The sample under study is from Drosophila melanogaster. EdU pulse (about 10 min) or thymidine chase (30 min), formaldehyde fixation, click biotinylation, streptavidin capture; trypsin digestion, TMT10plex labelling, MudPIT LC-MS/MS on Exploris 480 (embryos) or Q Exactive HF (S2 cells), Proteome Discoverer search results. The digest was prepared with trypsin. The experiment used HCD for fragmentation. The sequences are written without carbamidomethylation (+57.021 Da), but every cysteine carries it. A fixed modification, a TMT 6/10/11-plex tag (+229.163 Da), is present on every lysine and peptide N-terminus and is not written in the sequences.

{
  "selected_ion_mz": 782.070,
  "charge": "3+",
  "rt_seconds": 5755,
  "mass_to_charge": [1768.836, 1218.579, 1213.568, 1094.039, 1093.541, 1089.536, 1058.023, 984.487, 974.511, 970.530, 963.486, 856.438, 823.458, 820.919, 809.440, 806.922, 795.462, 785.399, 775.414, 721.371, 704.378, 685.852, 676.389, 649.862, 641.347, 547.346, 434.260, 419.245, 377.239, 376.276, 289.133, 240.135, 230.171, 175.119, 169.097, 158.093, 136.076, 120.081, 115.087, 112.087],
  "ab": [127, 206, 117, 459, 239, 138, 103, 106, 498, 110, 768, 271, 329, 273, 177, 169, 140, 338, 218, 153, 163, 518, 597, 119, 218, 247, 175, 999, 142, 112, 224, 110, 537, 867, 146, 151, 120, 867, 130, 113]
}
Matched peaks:
175.12 → y_1 +R
419.25 → y_3 +LM
704.38 → y_6 +AVD
775.41 → y_7 +A
974.51 → y_9 +AQ
1089.54 → y_10 +D
1218.58 → y_11 +E
984.49 → y_17 2+
377.24 → b_1 +F
434.26 → b_2 +G
547.35 → b_3 +L
676.39 → b_4 +E
823.46 → b_5 +F
970.53 → b_6 +F
685.85 → b_9 2+ +RED
721.37 → b_10 2+ +A
785.40 → b_11 2+ +Q
820.92 → b_12 2+ +A
856.44 → b_13 2+ +A
963.49 → b_15 2+ +VD
158.09 → y_1-NH3
289.13 → y_2-NH3
795.46 → a_5
112.09 → imm R-NH3
120.08 → imm F
230.17 → cleaved tag
ID: FGLEFFREDAQAAVDLMR, high, 99%
Theoretical neutral mass: 2343.1884 Da | Matched intensity: 80% | Neutral mass: 2343.188 Da | Order not shown by the fragments: V14-D15, L16-M17